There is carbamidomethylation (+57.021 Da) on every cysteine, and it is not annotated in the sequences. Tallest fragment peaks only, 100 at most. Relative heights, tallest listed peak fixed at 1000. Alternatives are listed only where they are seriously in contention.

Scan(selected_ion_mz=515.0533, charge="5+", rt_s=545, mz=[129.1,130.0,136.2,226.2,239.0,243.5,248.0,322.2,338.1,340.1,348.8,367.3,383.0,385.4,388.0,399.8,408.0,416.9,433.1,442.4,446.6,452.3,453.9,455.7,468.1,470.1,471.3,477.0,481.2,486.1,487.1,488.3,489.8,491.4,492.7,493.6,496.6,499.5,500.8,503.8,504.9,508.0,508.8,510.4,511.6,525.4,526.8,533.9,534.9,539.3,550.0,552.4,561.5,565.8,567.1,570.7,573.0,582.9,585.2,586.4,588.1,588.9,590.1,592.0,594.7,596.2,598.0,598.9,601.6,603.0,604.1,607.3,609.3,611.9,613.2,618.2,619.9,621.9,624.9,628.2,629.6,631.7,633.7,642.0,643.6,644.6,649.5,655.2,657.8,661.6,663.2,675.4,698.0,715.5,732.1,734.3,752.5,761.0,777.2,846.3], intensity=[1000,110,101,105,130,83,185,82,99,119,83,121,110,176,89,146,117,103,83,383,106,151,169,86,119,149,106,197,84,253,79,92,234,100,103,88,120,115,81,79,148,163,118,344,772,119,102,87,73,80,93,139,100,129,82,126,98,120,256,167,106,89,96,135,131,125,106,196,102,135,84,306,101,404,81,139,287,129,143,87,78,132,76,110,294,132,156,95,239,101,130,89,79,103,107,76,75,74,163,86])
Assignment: KPEDKGNGESSKPKDEMEVTHTK
Match confidence: 99%
PTMs: none | Theoretical neutral mass: 2570.2282 Da | Error: +0.7 ppm | Stretches of unproven order: K1-P2, E3-D4, K5-G6, N7-S10, S11-K12, P13-E18, T20-H21, T22-K23
Ions assigned: 248.0 y2+ | 486.1 y4+ | 585.2 y5+ | 657.8 y11++ | 510.4 y13+++ | 226.2 b2+ | 470.1 b4+ | 655.2 b6+ | 629.6 b12++ | 129.1 y1-H2O+ | 511.6 prec-H2O^5 | 487.1 y4+ isotope

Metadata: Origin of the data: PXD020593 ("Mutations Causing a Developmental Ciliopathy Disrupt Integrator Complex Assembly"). Species listed for the study: Drosophila melanogaster and Homo sapiens. Protease used: trypsin. Spectra from Orbitrap Fusion. The fragment scans are low resolution (about ±0.5 m/z).